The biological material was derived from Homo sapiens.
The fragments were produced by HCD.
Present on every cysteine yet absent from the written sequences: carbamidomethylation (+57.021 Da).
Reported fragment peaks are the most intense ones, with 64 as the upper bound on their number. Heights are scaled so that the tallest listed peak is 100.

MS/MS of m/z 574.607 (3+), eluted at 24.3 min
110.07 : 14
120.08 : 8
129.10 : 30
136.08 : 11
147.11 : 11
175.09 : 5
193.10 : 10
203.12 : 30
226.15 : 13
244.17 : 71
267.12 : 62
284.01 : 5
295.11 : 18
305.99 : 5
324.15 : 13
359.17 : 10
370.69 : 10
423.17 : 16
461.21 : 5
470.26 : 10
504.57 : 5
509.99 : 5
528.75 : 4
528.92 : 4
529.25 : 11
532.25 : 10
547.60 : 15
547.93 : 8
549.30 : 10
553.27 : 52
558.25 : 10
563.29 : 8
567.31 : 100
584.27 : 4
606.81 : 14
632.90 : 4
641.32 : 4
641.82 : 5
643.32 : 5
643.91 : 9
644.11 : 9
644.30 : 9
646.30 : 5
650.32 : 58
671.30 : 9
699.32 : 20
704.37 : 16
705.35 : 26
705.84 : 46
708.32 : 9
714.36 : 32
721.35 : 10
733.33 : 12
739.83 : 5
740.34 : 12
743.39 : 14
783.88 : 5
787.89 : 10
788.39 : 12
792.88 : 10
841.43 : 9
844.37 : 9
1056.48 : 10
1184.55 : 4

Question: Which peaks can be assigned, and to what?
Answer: 110.07: imm H | 120.08: imm F | 129.10: y1-H2O | 147.11: y1 | 226.15: y2-H2O | 244.17: y2 | 267.12: a2 | 295.11: b2 | 324.15: internal PPE | 359.17: b3-CH4SO | 423.17: b3 | 461.21: internal HPPE | 470.26: y4 | 549.30: y5-H2O | 553.27: p-CH4SO³⁺ | 563.29: y10²⁺ | 567.31: y5 | 606.81: y11²⁺ | 641.32: y12-H2O²⁺ | 641.82: y12-NH3²⁺ | 650.32: y12²⁺ | 704.37: y6 | 705.35: y13-H2O²⁺ | 705.84: y13-NH3²⁺ | 714.36: y13²⁺ | 739.83: b13²⁺ | 787.89: y14²⁺ | 841.43: y7

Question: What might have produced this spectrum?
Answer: M(+15.99)FQSSGVQHHPPEPK
Confidence: firm, 99%

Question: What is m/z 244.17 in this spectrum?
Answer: The peak at m/z 244.17 comes from y2, that is, the last 2 residues (PK), charge 1+.